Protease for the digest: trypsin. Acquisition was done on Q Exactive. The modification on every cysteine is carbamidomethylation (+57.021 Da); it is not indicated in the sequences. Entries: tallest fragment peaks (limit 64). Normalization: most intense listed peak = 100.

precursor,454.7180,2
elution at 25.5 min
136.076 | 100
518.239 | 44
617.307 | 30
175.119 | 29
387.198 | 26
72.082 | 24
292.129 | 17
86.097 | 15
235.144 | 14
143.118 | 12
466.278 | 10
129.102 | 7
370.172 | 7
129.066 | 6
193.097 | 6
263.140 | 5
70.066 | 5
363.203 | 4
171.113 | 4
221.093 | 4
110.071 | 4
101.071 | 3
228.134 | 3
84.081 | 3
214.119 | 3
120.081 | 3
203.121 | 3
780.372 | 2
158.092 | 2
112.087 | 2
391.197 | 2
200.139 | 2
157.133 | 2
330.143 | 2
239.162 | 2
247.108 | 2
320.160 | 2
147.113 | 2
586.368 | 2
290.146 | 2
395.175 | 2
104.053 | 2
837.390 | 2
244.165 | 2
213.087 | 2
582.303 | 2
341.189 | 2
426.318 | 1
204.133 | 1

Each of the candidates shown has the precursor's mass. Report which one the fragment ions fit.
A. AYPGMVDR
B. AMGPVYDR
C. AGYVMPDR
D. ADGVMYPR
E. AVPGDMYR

The answer is C, AGYVMPDR.

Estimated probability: 0.99
Assignments: [(70.066, "immonium P"), (72.082, "immonium V"), (101.071, "a2+"), (104.053, "immonium M"), (112.087, "immonium R-NH3"), (129.066, "b2+"), (136.076, "immonium Y"), (158.092, "y1-NH3+"), (175.119, "y1+"), (193.097, "internal-GY-CO"), (213.087, "internal-PD"), (221.093, "internal-GY"), (235.144, "internal-YV-CO"), (263.140, "internal-YV"), (290.146, "y2+"), (292.129, "b3+"), (320.160, "internal-GYV"), (363.203, "a4+"), (370.172, "y3-NH3+"), (387.198, "y3+"), (391.197, "b4+"), (518.239, "y4+"), (617.307, "y5+"), (780.372, "y6+"), (837.390, "y7+")]